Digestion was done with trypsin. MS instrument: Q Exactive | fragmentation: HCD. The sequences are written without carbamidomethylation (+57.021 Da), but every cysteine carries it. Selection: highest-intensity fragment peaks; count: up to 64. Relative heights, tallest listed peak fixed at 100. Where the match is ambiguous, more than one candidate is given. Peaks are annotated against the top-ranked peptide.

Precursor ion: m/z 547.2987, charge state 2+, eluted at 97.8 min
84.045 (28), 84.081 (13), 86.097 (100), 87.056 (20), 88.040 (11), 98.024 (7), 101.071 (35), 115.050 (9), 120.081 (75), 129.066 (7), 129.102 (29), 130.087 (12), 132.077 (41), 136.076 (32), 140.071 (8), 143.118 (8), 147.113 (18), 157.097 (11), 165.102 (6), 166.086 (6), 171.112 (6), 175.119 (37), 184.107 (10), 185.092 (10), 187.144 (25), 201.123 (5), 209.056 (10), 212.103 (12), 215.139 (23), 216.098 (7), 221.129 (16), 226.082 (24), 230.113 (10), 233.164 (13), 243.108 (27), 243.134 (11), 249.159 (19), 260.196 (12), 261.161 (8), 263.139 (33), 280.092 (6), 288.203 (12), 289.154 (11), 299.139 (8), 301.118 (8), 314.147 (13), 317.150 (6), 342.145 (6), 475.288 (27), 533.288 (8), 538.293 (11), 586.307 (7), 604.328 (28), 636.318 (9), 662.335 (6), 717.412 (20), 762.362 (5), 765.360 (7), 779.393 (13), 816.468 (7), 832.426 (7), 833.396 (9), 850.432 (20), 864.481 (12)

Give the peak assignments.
{"86.097": "imm L/I", "120.081": "imm F", "101.071": "a1", "129.102": "y1-H2O", "604.328": "y5", "84.045": "imm E-H2O", "475.288": "y4", "717.412": "y6", "147.113": "y1", "84.081": "imm K-NH3", "212.103": "b2-H2O", "864.481": "y7", "130.087": "y1-NH3", "260.196": "y2", "538.293": "precursor-H2O++", "230.113": "b2"}

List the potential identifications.
QTFLESQLK
Confidence: secure, 99%

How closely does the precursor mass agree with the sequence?
Expected m/z 547.2980; deviation +1.2 ppm.

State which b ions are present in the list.
b2.

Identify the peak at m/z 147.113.
m/z 147.113 is y1: the last residue (K), charge 1+.

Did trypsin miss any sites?
None present.